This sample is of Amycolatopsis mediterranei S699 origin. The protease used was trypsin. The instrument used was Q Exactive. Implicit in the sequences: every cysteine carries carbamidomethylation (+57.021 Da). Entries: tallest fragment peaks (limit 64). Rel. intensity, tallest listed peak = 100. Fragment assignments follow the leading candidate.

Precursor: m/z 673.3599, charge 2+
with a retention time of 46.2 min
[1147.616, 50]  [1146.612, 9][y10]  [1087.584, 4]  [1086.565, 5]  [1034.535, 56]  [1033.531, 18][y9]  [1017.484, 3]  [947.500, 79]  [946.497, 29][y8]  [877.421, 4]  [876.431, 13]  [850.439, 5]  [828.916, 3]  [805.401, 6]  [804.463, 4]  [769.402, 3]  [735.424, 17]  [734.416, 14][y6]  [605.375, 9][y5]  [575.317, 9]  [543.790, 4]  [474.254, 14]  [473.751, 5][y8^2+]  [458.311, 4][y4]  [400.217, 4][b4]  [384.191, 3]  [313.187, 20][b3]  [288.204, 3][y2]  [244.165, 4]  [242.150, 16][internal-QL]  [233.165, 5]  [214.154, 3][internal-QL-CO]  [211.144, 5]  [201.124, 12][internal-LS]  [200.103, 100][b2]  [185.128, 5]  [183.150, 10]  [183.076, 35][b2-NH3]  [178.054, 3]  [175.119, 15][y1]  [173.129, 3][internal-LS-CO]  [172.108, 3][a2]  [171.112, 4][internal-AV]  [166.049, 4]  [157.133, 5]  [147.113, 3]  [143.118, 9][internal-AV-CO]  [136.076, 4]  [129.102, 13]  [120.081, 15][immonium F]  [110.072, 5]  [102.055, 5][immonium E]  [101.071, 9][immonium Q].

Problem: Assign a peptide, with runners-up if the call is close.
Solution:
- AQLSPDEFAVLR [99%]

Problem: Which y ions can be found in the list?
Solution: y1, y2, y4, y5, y6, y8, y9 and y10.

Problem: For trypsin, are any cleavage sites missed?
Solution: None present.